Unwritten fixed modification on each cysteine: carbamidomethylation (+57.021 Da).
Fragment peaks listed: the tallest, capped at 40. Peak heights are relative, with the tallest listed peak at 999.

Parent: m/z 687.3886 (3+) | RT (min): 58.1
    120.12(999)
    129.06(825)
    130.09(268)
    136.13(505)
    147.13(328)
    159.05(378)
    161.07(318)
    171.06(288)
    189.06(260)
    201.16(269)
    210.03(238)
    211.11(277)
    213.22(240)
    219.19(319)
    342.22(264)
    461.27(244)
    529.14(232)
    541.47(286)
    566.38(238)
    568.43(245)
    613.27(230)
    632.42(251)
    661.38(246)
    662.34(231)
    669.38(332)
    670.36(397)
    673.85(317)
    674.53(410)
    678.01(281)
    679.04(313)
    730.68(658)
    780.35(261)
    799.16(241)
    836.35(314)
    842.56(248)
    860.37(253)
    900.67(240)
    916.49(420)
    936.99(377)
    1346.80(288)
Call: TSAELVLPIKEDYIIEVK - 90%
Elemental formula: C95H158N20O30; Error: -0.6 ppm; Matched intensity: 36%; Cleavages seen: 5 of 17; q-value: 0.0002; Protein match: Contactin-3 (CNTN3, Q9P232); Organism: Homo sapiens; Neutral mass: 2059.144 Da; Order taken from the database: T1-S2, A3-E4, V6-L7, P8-V17
Annotation:
147.13,y1
1346.80,y11
673.85,y11 2+
780.35,y13 2+
836.35,y14 2+
936.99,y16 2+
189.06,b2
129.06,y1-H2O
171.06,b2-H2O
161.07,a2
730.68,y12 2+ or b13 2+
136.13,imm(Y)

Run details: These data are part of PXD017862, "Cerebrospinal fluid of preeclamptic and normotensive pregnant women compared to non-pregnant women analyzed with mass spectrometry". The sample was obtained from Homo sapiens. The sample: material: cerebrospinal fluid. Digest: trypsin. What were the spectra measured on? Orbitrap Fusion Lumos. The fragment scans are low resolution (about ±0.5 m/z).